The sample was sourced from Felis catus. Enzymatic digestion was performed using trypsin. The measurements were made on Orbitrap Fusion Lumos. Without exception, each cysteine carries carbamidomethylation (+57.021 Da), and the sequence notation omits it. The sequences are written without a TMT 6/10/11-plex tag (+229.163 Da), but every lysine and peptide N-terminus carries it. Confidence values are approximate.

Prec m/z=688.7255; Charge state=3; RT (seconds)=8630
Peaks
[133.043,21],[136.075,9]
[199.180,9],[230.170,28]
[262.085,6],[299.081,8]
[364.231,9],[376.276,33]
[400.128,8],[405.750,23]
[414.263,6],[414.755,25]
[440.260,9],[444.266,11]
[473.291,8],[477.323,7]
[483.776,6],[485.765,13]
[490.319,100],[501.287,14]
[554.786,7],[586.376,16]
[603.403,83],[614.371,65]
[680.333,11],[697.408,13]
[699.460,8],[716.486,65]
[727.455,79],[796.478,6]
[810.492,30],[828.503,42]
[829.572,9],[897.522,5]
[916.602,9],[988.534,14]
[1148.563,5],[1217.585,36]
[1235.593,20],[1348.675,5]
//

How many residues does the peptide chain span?
It contains 14 residues.

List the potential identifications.
VDGLLTCCSILINK (confidence 0.99)

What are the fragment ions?
133.04 imm. C(cam); 230.17 tag ion; 262.09 int(TC); 376.28 y1; 444.27 b2; 473.29 a3; 490.32 y2; 501.29 b3; 586.38 y3-NH3; 603.40 y3; 614.37 b4; 699.46 y4-NH3; 716.49 y4; 727.46 b5; 810.49 b6-H2O; 828.50 b6; 829.57 y5; 916.60 y6; 988.53 b7; 1148.56 b8; 1217.59 b9-H2O; 1235.59 b9; 1348.68 b10

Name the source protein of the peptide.
Dimethylargininase (DDAH1, A0ABI7YPM5), residues 268 to 281.

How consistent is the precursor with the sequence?
m/z calculated: 688.7248. Resulting error: +1.1 ppm.